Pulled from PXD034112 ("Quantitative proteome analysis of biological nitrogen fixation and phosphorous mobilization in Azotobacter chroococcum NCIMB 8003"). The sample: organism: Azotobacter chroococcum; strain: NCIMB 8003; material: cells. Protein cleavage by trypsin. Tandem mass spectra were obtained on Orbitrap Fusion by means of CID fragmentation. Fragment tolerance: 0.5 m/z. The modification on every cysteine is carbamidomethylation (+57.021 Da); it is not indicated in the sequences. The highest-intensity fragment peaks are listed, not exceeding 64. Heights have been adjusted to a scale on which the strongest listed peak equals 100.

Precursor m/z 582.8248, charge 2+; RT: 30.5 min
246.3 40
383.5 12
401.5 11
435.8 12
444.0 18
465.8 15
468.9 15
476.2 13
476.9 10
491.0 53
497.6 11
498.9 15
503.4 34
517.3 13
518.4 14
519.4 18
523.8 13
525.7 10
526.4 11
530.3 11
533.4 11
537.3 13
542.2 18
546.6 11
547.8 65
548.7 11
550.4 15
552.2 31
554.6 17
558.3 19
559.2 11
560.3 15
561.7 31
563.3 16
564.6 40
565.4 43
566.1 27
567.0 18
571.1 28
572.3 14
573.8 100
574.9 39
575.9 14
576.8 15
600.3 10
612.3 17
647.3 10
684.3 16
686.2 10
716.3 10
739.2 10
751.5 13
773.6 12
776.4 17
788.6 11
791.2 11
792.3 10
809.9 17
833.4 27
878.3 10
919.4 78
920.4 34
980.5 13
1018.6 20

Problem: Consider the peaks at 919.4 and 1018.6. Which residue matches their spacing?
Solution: They sit 99.2 apart, and that matches valine (V) (residue mass 99.1).

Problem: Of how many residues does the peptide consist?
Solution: Length: 11 residues.

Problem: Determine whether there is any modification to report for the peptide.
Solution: No, none.

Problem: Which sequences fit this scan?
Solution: {"AIFGEKASDVK": "confident"}

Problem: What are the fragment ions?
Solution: 246.3 = y2; 519.4 = y5; 647.3 = y6; 776.4 = y7; 833.4 = y8; 980.5 = y9; 491.0 = y9^2; 547.8 = y10^2; 518.4 = b5; 919.4 = b9; 1018.6 = b10; 573.8 = precursor-H2O^2; 920.4 = b9 M+1